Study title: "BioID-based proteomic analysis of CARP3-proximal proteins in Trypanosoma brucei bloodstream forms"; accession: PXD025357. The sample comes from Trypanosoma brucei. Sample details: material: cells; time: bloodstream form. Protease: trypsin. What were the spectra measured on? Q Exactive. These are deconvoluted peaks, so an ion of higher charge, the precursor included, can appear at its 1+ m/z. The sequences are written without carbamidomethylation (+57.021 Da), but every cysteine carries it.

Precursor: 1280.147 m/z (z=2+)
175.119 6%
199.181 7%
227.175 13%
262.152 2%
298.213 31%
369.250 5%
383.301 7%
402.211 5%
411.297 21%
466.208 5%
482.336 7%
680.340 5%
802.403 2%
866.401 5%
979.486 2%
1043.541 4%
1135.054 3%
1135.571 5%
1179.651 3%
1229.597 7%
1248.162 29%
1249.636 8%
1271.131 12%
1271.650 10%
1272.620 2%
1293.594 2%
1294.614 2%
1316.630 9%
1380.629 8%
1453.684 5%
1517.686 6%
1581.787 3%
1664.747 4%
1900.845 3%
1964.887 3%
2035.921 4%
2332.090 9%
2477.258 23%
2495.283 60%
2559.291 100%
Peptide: LIALLANGEFHSGEQLGETLGM(ox)SR
Est. probability: 99%
Monoisotopic mass: 2558.2799 Da | Cleavages seen: 15 of 23 | Source protein: Bifunctional ligase/repressor BirA (birA, P06709) | Organism: Escherichia coli
What each peak is: 2559.29 is parent; 298.21 is b3; 411.30 is b4; 227.18 is b2; 1271.13 is parent-H2O++; 1271.65 is parent-NH3++; 1380.63 is y13; 383.30 is a4; 199.18 is a2; 1517.69 is y14; 175.12 is y1; 680.34 is y6; 369.25 is int ALLA; 466.21 is y4; 402.21 is y4-CH4SO; 866.40 is y8; 1664.75 is y15; 2035.92 is y19; 1179.65 is b11; 1964.89 is y18; 262.15 is y2; 802.40 is y8-CH4SO; 979.49 is y9; 1293.59 is y12